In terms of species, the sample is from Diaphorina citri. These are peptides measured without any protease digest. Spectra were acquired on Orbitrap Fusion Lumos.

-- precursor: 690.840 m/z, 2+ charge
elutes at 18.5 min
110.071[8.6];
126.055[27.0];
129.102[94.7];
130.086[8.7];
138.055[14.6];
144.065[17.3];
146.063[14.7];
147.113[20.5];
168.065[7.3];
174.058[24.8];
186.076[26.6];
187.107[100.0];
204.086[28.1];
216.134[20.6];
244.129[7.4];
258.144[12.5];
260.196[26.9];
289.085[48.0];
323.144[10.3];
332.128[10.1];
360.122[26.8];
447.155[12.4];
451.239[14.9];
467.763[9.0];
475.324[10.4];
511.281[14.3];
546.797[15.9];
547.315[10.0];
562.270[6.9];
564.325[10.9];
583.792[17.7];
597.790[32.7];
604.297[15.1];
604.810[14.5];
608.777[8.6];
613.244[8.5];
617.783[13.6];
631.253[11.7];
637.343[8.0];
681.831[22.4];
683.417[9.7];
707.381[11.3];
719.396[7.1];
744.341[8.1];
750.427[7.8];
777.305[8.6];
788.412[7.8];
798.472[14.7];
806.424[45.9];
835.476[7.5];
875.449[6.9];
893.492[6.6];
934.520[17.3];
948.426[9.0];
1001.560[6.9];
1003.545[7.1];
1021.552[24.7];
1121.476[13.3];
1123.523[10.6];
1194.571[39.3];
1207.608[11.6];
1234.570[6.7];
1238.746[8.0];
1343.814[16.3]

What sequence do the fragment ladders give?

The precursor has m/z 690.840 and charge 2+, which gives a neutral mass of 1379.665 Da.

y ions, from the C-terminus, starting at water plus a proton (19.018):
y1 147.113: +128.095 = K
y2 260.196: +113.083 = L/I
y4 475.324: +215.128 = a gap consistent with K + S
y6 719.396: +244.072 = a gap consistent with D + E, or M(+15.99) + P
y7 806.424: +87.028 = S
y8 934.520: +128.096 = K
y9 1021.552: +87.032 = S
y11 1207.608: +186.056 = a gap consistent with A + D, or E + G
From: last y ion; to: whole peptide (MH+); difference: 173.06 = M with the terminal +42.01

b series | from N-terminus | start H+ (1.007):
b1 174.058: +173.051 = M with the terminal +42.01
b2 289.085: +115.027 = D
b3 360.122: +71.037 = A
b4 447.155: +87.033 = S
b? 777.305: +330.150 = an unresolved gap
b? 1121.476: +344.171 = an unresolved gap
b? 1234.570: +113.094 = L/I
Subtract the last b ion from the whole peptide (MH+, less water): 128.09 = K

b 777.305 plus y 719.396 differs from the neutral mass plus two protons by 115.02 = D
b 777.305 plus y 475.324 differs from the neutral mass plus two protons by 129.05 = E

These singly charged ions give only part of the sequence: [Acetyl]-MDASKSDE<215.128>LK. Read L as L or I.

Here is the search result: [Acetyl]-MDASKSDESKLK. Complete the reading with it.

215.128 Da is SK, whose residues add up to 215.127.
Whole peptide: calculated 1379.660 Da, measured 1379.665.

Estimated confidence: firm, 99%
Peak annotations: 147.113 y_1, 260.196 y_2, 475.324 y_4, 719.396 y_6, 806.424 y_7, 934.520 y_8, 467.763 y_8^2+, 1021.552 y_9, 511.281 y_9^2+, 546.797 y_10^2+, 1207.608 y_11, 174.058 b_1, 289.085 b_2, 360.122 b_3, 447.155 b_4, 777.305 b_7, 1121.476 b_10, 1234.570 b_11, 617.783 b_11^2+, 129.102 y_1-H2O, 130.086 y_1-NH3, 788.412 y_7-H2O, 1003.545 y_9-H2O, 608.777 b_11-H2O^2+, 146.063 a_1, 332.128 a_3, 681.831 precursor-H2O^2+